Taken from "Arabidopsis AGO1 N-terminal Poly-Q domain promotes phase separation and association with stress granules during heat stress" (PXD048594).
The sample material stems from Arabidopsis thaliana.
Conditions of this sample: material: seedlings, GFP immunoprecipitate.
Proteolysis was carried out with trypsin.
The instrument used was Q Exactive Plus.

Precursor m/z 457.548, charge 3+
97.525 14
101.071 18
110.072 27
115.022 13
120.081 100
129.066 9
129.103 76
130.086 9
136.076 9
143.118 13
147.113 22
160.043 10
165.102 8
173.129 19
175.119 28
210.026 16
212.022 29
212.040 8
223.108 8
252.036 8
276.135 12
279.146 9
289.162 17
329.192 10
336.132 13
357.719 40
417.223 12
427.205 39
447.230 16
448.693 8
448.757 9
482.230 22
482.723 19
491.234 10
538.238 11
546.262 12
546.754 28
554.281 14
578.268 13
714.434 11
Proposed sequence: GGFQQGGGQHQGGR, 90%
Elemental formula: C55H83N23O19; Matched intensity: 41%; Order not shown by the fragments: G1-Q4, G6-Q9
Ion assignments:
175.119: y1
289.162: y3
417.223: y4
554.281: y5
427.205: y9^2+
491.234: y10^2+
482.723: y10-17^2+
546.754: y11-17^2+
101.071: immonium Q
110.072: immonium H
120.081: immonium F